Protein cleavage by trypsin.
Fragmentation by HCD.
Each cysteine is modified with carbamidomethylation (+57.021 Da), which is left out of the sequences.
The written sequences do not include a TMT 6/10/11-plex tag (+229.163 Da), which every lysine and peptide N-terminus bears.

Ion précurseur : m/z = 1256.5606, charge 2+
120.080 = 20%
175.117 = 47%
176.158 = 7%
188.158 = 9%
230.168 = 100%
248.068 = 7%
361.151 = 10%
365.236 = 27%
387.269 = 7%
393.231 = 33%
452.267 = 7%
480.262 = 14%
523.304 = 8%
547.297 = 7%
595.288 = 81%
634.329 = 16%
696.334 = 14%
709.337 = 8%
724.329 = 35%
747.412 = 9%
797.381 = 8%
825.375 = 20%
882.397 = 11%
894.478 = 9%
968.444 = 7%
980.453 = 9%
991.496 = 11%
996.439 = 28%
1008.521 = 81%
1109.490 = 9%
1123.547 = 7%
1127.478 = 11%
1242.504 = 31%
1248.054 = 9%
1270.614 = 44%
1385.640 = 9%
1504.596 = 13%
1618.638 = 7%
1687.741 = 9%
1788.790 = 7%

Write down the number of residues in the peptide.
The peptide is 19 residues long.

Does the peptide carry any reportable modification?
The answer is no.

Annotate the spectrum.
cleaved tag = 230.168, b3 = 595.288, y8 = 1008.521, y1 = 175.117, y10 = 1270.614, b4 = 724.329, b1 = 393.231, b9 = 1242.504, b7 = 996.439, a1 = 365.236, imm. F = 120.080, b5 = 825.375, y5 = 634.329, a4 = 696.334, b2 = 480.262, b11 = 1504.596, b6 = 882.397, y8-NH3 = 991.496, b8 = 1127.478, int. ISC = 361.151, y7 = 894.478, prec-NH3++ = 1248.054, y14 = 1687.741, y6 = 747.412, y11 = 1385.640, a5 = 797.381, b12 = 1618.638, int. SC = 248.068, a7 = 968.444, y9 = 1123.547, y4 = 547.297, y3 = 387.269, y15 = 1788.790, a2 = 452.267

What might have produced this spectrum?
YSDETGNMDFDNFISCLVR - very strong